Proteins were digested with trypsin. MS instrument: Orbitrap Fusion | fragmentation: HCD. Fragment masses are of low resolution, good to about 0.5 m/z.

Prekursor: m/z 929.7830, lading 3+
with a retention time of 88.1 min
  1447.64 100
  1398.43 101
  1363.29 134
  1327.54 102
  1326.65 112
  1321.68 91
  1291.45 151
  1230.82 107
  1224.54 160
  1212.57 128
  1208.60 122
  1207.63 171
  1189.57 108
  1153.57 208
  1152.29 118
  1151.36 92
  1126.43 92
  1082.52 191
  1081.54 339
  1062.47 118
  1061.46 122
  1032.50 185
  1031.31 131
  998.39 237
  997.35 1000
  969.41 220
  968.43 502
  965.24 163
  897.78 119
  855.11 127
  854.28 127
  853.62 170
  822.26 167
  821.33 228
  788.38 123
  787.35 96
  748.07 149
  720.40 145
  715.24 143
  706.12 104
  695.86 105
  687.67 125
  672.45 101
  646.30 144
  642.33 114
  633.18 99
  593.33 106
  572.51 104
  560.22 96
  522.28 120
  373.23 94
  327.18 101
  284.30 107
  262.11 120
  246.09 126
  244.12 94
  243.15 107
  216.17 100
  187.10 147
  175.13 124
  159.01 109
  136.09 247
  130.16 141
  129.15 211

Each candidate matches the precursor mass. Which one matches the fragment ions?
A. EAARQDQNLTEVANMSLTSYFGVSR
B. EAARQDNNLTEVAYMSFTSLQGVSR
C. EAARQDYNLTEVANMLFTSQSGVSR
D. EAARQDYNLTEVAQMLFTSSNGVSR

C: EAARQDYNLTEVANMLFTSQSGVSR. For the b and y ions, the match counts are 2 for A, 8 for B, 15 for C and 8 for D.

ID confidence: confident
Annotation: 136.09 [immonium Y]; 175.13 [y1]; 262.11 [y2]; 633.18 [y6]; 646.30 [b11++]; 695.86 [b12++]; 720.40 [y7]; 788.38 [b14++]; 821.33 [y8]; 968.43 [y9]; 969.41 [y9 iso1]; 1061.46 [b9]; 1081.54 [y10]; 1082.52 [y10 iso1]; 1212.57 [y11]; 1291.45 [b11]; 1326.65 [y12]; 1327.54 [y12 iso1]